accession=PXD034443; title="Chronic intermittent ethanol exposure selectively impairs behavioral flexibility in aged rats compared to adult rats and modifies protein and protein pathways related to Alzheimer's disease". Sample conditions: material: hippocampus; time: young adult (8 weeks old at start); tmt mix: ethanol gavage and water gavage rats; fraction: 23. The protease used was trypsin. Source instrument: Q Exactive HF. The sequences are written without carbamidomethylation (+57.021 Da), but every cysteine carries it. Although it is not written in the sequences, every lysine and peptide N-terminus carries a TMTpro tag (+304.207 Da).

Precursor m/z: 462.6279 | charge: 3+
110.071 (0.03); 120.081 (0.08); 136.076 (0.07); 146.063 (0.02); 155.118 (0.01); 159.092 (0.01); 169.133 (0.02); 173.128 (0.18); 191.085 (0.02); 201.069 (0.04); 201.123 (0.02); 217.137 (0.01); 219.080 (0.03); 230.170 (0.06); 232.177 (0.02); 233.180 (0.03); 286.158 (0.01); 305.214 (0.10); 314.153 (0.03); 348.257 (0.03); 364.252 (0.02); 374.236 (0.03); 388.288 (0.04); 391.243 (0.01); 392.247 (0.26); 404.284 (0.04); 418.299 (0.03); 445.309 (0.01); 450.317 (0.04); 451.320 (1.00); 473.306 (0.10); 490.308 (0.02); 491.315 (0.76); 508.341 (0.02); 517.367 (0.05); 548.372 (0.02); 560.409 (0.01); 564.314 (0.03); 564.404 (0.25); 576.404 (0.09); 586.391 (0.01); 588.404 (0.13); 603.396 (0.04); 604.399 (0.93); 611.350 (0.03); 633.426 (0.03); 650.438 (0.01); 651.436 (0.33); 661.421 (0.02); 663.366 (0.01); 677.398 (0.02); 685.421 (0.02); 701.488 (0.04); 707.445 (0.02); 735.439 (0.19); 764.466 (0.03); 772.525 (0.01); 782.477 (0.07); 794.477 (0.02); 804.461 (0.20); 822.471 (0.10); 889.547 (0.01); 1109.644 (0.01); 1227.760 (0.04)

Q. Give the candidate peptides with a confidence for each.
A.
1. SVLMSLK: almost certain

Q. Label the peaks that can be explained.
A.
173.128 → int SL-CO
191.085 → int MS-CO
201.069 → int MS-H2O
201.123 → int SL
219.080 → int MS
305.214 → whole tag
364.252 → a1
392.247 → b1
451.320 → y1
473.306 → b2-H2O
491.315 → b2
564.404 → y2
576.404 → a3
586.391 → b3-H2O
604.399 → b3
633.426 → y3-H2O
651.436 → y3
707.445 → a4
735.439 → b4
764.466 → y4-H2O
782.477 → y4
794.477 → a5
804.461 → b5-H2O
822.471 → b5

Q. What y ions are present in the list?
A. y1, y2, y3 and y4.